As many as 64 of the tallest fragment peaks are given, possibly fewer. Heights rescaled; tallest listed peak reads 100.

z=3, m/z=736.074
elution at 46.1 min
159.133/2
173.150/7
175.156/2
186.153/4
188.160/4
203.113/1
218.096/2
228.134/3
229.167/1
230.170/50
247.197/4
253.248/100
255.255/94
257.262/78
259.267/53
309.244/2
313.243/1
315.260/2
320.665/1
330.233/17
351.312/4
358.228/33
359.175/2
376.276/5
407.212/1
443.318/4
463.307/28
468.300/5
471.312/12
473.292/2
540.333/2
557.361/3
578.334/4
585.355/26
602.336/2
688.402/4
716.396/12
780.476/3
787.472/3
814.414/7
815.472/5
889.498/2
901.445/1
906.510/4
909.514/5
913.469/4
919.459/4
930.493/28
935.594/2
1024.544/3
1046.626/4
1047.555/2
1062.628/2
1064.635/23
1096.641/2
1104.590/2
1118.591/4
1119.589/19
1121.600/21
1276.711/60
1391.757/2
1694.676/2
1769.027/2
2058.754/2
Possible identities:
- [+229.1629]-QLNMVDPDEK[+229.1629]DSK[+229.1629], 99%
PTMs: a TMT 6/10/11-plex tag on the N-terminus, a TMT 6/10/11-plex tag on K10 and a TMT 6/10/11-plex tag on K13; Elemental formula: C86[13C]12H163N20[15N]3O31S; Calculated monoisotopic mass: 2205.1920 Da; Explained intensity: 43%; Bonds covered: 11 of 12; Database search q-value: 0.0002; Protein match: thioredoxin-dependent peroxiredoxin (KIW84_072235, A0A9D4ZWX1); Order not fixed by the main ion series: P7-D8
Fragment ions: {"y1": 376.276, "y2": 463.307, "y3": 578.334, "y4": 935.594, "y4++": 468.300, "y5": 1064.635, "y7": 1276.711, "b1": 358.228, "b2": 471.312, "b3": 585.355, "b4": 716.396, "b5": 815.472, "b6": 930.493, "y5-H2O": 1046.626, "b6-NH3": 913.469, "a1": 330.233, "a2": 443.318, "a3": 557.361, "a4": 688.402, "a5": 787.472, "LNM internal": 359.175, "DEK[+229.1629] internal": 602.336, "PDEK[+229.1629]D internal": 814.414, "PDEK[+229.1629]DS internal": 901.445, "whole tag": 230.170}

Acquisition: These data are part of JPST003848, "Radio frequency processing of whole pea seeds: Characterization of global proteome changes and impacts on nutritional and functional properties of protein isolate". The sample derives from Lathyrus oleraceus subsp. oleraceus. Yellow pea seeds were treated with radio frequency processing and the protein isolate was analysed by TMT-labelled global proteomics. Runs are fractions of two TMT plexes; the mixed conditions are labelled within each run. Recorded for this sample: material: seed protein isolate. Digestion of the proteins employed trypsin. Analysis was carried out on Q Exactive.